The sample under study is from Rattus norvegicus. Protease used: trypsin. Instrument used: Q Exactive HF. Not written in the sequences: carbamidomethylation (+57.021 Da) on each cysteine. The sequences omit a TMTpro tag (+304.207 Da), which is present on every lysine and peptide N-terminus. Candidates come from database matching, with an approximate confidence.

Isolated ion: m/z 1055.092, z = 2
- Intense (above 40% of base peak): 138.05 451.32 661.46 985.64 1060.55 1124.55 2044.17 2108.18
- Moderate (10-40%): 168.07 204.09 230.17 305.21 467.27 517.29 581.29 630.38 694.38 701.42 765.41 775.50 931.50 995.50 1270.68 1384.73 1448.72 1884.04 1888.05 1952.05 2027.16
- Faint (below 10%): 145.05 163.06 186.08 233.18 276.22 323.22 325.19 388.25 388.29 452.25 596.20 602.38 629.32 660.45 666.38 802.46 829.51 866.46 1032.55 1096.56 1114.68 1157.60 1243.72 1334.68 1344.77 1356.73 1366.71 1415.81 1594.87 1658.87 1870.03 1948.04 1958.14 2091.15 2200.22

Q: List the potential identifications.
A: M(+15.99)EIATEEPLNPIK, 0.99

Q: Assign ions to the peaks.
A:
- whole tag, 305.21
- int. PLN, 325.19
- y1, 451.32
- b1, 452.25
- b2-CH4SO, 517.29
- b2, 581.29
- b3-CH4SO, 630.38
- y3, 661.46
- a3, 666.38
- b3, 694.38
- b4-CH4SO, 701.42
- b4, 765.41
- y4, 775.50
- b5-CH4SO, 802.46
- b5, 866.46
- b6-CH4SO, 931.50
- y6, 985.64
- b6, 995.50
- b7-CH4SO, 1060.55
- a7, 1096.56
- y7, 1114.68
- b7, 1124.55
- b8-CH4SO, 1157.60
- y8, 1243.72
- b9-CH4SO, 1270.68
- b9, 1334.68
- y9, 1344.77
- b10-CH4SO, 1384.73
- y10, 1415.81
- b10, 1448.72
- b12-CH4SO, 1594.87
- b12, 1658.87

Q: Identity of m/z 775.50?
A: The m/z 775.50 peak is y4, meaning the last 4 residues (NPIK), charge 1+.

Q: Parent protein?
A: inorganic diphosphatase (Ppa2, D4A830), residues 101 to 113.